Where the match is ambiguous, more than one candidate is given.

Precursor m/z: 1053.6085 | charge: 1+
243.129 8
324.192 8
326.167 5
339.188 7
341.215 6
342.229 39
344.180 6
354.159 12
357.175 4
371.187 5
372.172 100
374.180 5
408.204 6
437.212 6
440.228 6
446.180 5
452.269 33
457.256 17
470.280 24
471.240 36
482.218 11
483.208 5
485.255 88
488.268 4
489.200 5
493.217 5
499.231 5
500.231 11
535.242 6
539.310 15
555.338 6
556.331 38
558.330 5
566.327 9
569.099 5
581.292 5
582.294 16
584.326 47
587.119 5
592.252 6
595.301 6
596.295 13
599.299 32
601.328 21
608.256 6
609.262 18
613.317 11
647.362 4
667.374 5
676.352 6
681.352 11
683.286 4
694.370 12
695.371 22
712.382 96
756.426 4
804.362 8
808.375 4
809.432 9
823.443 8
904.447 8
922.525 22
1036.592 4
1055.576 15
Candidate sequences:
1. LEEIVQPII, probability 98%
Mods: none; Theoretical neutral mass: 1052.6118 Da; Precursor mass error: -10.0 ppm; Explained intensity: 59%; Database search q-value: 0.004; Protein match: Endoplasmic reticulum chaperone BiP (HSPA5, P11021); Position in protein: 623-631; Protein's organism: Homo sapiens; Precursor neutral mass: 1052.601 Da
Assigned peaks:
372.172,b3
712.382,b6
485.255,b4
584.326,b5
342.229,y3
556.331,a5
471.240,int EEIV
470.280,y4
695.371,b6-NH3
922.525,b8
457.256,a4
694.370,b6-H2O
809.432,b7
566.327,b5-H2O
243.129,b2
341.215,int IVQ
344.180,a3
1036.592,prec-NH3

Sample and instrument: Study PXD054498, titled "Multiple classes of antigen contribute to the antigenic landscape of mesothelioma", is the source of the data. Derived from Homo sapiens. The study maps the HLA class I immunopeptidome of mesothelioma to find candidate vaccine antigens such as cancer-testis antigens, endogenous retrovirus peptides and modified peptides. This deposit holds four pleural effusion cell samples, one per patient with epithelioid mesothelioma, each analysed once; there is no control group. Sample conditions: material: pleural effusion cells; clinical group: epithelioid malignant pleural mesothelioma; extract: HLA class I peptides (W6/32 immunoprecipitation). Sample preparation did not include digestion with a protease. Mass spectrometer: Bruker Daltonics timsTOF series.